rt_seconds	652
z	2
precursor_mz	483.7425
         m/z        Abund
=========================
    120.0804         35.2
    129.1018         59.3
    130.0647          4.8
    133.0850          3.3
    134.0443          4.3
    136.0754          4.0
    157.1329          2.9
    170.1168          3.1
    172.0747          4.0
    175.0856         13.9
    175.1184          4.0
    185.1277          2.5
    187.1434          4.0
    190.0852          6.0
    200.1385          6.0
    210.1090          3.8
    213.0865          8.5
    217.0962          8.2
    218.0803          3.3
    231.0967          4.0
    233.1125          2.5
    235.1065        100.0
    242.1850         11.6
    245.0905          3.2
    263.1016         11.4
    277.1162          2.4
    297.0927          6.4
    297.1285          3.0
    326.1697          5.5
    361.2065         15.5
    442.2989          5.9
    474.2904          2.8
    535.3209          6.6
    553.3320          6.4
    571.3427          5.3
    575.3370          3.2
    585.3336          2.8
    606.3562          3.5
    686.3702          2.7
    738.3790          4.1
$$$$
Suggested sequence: DFETLKVD
Est. probability: 0.90
Alternatives: none
Chemical formula: C43H67N9O16
Bonds covered: 6 of 7
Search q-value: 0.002
Source protein: Glutathione S-transferase class-mu 26 kDa isozyme (P08515)
Specificity: one end was not made by the enzyme
Residues whose order the peaks leave open: D1-F2
Interpreted peaks:
- 120.0804: imm(F)
- 134.0443: y1
- 213.0865: internal-ET-H2O
- 231.0967: internal-ET
- 233.1125: y2
- 235.1065: a2
- 242.1850: internal-LK
- 245.0905: b2-H2O
- 263.1016: b2
- 277.1162: internal-FE
- 361.2065: y3
- 442.2989: internal-TLKV
- 474.2904: y4
- 575.3370: y5
- 686.3702: y6-H2O

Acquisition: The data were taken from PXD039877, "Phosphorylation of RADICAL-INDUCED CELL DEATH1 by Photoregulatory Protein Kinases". This sample is of Arabidopsis thaliana origin. In vitro kinase assay with GST-RCD1 and GST-PPKs; SDS-PAGE, in-gel trypsin digestion, TiO2 phosphopeptide enrichment. Sample conditions: material: recombinant GST-RCD1 protein; treatment: in vitro kinase assay with GST-PPK4; extract: TiO2 phosphopeptide enrichment. The digestion used trypsin. Mass spectrometer Q Exactive HF, fragmentation HCD.